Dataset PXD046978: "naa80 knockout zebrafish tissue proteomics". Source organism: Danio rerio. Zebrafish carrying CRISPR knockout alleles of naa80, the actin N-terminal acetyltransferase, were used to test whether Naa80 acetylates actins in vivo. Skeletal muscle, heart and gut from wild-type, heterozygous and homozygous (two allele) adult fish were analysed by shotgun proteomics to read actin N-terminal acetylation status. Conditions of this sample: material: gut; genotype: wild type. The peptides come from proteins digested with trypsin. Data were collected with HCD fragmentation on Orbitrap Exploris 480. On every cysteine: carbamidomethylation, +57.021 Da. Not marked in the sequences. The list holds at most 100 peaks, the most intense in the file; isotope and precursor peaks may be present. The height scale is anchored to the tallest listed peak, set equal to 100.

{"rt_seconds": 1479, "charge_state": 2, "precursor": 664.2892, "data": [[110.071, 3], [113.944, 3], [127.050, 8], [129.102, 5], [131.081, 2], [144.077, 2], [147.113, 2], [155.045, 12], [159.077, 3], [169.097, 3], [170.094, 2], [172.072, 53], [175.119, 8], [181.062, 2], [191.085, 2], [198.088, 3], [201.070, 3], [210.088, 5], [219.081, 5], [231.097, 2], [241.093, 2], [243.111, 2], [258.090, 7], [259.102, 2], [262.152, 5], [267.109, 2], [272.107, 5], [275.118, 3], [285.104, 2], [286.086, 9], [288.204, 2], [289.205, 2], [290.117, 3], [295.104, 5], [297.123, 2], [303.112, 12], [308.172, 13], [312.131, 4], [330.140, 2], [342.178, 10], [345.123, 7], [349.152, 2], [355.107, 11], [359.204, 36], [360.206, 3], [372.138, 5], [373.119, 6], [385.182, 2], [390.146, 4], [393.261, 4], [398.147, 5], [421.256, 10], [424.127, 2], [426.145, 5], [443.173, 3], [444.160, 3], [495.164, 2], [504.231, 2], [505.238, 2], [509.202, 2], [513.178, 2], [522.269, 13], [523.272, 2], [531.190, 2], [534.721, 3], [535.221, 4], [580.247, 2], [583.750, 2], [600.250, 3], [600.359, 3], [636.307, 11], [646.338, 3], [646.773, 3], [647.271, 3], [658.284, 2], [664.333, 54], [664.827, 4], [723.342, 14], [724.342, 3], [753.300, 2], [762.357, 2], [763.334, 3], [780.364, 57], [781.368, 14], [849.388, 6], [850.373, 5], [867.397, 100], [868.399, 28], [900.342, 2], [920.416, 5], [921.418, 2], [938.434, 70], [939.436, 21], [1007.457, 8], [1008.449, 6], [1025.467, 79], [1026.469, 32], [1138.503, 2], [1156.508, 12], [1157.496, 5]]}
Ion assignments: 175.119 (y1), 262.152 (y2), 359.204 (y3), 522.269 (y4), 636.307 (y5), 723.342 (y6), 780.364 (y7), 867.397 (y8), 938.434 (y9), 1025.467 (y10), 1156.508 (y11), 172.072 (b2), 303.112 (b3), 390.146 (b4), 342.178 (y3-17), 762.357 (y7-18), 763.334 (y7-17), 849.388 (y8-18), 850.373 (y8-17), 920.416 (y9-18), 1007.457 (y10-18), 504.231 (y10-18^2), 1138.503 (y11-18), 155.045 (b2-17), 285.104 (b3-18), 286.086 (b3-17), 372.138 (b4-18), 373.119 (b4-17), 443.173 (b5-18), 444.160 (b5-17), 531.190 (b6-17), 144.077 (a2), 275.118 (a3), 131.081 (int SA-28), 159.077 (int SA), 191.085 (int MS-28), 201.070 (int MS-18), 219.081 (int MS), 241.093 (int GSN-18), 259.102 (int GSN), 272.107 (int MSA-18), 290.117 (int MSA), 360.206 (y3 iso1), 523.272 (y4 iso1), 724.342 (y6 iso1), 781.368 (y7 iso1), 868.399 (y8 iso1), 921.418 (y9-18 iso1), 939.436 (y9 iso1), 1026.469 (y10 iso1)
ID: GNMSASGSNYPSR 0.99
Modifications: none | Theoretical neutral mass: 1326.5623 Da | Precursor error: +1.2 ppm | Explained intensity: 75% | From protein: trypsin (prss1, Q561Z7) | Location: 146-158 | Protein's organism: Danio rerio | Residues the ladder does not order: G1-N2